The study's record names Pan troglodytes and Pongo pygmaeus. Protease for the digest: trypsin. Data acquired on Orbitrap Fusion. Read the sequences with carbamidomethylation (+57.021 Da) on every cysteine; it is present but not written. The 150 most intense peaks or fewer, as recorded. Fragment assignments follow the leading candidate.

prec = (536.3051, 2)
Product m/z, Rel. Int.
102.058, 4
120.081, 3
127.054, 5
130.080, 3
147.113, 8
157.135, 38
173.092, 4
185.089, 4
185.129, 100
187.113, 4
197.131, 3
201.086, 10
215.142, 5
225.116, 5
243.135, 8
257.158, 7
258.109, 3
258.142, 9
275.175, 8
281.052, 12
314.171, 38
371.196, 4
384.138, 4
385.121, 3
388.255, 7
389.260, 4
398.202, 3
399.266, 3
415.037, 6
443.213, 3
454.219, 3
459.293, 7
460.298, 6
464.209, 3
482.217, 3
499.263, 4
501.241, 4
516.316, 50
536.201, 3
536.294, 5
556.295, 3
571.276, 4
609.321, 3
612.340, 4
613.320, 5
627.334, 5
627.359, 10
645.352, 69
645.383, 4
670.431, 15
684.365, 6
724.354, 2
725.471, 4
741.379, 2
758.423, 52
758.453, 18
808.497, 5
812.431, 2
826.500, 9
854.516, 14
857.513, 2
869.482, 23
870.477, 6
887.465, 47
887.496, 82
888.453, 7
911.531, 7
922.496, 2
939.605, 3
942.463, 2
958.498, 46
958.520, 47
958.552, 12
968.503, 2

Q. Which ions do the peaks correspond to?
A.
147.113,y1 +K
275.175,y2 +Q
388.255,y3 +L
459.293,y4 +A
516.316,y5 +G
645.352,y6 +E
758.453,y7 +L
887.496,y8 +E
958.520,y9 +A
185.129,b2 +LA
314.171,b3 +E
556.295,b5 +LE
613.320,b6 +G
684.365,b7 +A
258.142,y2-NH3
627.334,y6-H2O
869.482,y8-H2O
157.135,a2
173.092,internal AE-CO
201.086,internal AE
243.135,internal EL
258.109,internal EGA
371.196,internal LEGA
443.213,internal AELE
389.260,y3 M+1
870.477,y8-H2O M+1

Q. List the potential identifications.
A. LAELEGALQK
Confidence: confident, 99%
Alternatives: none

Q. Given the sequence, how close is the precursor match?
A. Error in ppm: -1.4 (calculated m/z 536.3059).

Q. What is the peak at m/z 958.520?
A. The ion y9 gives the peak at m/z 958.520; it corresponds to the last 9 residues (AELEGALQK), charge 1+.